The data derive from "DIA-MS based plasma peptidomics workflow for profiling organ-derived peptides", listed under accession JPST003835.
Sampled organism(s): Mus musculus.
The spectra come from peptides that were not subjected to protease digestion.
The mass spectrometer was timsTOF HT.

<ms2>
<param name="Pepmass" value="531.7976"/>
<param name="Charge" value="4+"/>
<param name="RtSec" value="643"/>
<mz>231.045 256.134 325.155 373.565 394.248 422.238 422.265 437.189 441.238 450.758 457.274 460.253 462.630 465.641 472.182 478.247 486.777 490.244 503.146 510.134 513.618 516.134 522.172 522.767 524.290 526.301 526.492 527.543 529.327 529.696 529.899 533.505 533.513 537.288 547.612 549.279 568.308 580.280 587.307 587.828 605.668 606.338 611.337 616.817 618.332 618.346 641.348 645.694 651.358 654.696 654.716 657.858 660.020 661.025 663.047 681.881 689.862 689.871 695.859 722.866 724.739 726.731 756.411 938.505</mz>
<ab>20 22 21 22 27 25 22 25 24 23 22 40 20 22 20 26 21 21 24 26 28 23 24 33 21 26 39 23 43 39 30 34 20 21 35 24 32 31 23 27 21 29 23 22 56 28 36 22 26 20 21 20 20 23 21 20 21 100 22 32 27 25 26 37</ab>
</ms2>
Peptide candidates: {"RFEGKKPETLGSNTRLYK": "99%"}
Mods: none
Molecular formula: C94H154N28O28
Calculated monoisotopic mass: 2123.1487 Da
Explained intensity: 29%
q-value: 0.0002
Taxon: Mus musculus
Precursor neutral mass: 2123.161 Da
Stretches of unproven order: R1-G4, E8-T9, S12-L16
Explained peaks: 441.238 y7²⁺ | 938.505 y8 | 526.301 y9²⁺ | 641.348 y11²⁺ | 689.871 y12²⁺ | 460.253 y12³⁺ | 490.244 b4 | 618.332 b5 | 422.238 b7²⁺ | 537.288 b9²⁺ | 605.668 b16³⁺ | 660.020 b17³⁺ | 568.308 y10-NH3²⁺ | 478.247 b8-NH3²⁺ | 527.543 p-NH3⁴⁺